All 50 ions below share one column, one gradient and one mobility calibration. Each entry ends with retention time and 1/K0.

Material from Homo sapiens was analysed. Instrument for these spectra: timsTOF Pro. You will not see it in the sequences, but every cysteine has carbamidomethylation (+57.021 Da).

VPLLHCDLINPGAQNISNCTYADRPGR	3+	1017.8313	58.5	1.133
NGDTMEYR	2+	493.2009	18.5	0.827
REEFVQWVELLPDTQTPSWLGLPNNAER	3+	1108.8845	102.2	1.103
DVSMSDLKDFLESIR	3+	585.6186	96.7	0.843
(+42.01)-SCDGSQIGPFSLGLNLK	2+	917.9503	76.9	1.194
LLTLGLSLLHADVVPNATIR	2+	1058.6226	91.2	1.328
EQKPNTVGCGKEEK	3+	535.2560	1.2	0.841
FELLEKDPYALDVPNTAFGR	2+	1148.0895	79.8	1.292
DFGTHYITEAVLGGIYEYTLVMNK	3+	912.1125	108.3	0.977
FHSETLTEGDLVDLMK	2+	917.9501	71.2	1.139
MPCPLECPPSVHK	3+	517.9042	40.9	0.806
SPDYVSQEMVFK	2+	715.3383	56.2	1.007
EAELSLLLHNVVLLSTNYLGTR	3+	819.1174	108.0	0.942
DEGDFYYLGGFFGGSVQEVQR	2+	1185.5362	97.0	1.271
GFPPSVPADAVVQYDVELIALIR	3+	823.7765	111.9	1.041
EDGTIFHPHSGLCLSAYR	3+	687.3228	52.8	0.900
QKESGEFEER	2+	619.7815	11.2	0.914
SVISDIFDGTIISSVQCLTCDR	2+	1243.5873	107.6	1.283
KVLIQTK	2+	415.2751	9.4	0.794
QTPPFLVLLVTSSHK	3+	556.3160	84.7	0.878
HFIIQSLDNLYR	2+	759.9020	68.3	1.041
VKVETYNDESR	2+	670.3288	20.3	0.967
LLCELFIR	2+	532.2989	70.1	0.878
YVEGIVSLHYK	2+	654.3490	47.5	1.029
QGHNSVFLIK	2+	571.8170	35.2	0.910
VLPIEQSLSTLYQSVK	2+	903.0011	92.9	1.177
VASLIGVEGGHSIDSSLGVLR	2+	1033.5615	70.6	1.313
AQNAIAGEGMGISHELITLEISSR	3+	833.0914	80.5	1.112
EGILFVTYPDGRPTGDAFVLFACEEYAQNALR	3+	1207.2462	102.5	1.205
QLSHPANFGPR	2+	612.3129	25.8	0.926
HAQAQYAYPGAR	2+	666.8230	21.5	0.954
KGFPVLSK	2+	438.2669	30.4	0.792
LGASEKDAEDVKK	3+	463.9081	17.5	0.763
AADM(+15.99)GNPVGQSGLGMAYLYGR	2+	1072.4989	68.1	1.216
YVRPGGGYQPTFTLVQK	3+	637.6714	51.5	0.880
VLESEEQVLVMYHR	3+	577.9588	56.3	0.886
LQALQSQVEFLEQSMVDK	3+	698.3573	86.2	0.962
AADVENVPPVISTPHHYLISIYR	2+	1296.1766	69.3	1.339
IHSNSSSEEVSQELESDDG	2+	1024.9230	38.6	1.133
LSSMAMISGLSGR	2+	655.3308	60.6	0.962
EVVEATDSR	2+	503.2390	18.0	0.847
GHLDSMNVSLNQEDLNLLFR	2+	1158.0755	84.3	1.266
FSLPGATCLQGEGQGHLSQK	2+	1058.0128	53.4	1.234
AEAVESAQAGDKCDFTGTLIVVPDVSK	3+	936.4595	69.5	1.187
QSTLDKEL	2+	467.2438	30.4	0.812
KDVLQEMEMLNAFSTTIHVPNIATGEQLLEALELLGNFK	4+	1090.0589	114.2	1.051
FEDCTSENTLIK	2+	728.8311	42.0	1.004
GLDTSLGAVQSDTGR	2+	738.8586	45.4	1.029
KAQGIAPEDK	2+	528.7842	4.2	0.870
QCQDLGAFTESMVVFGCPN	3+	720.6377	94.3	1.004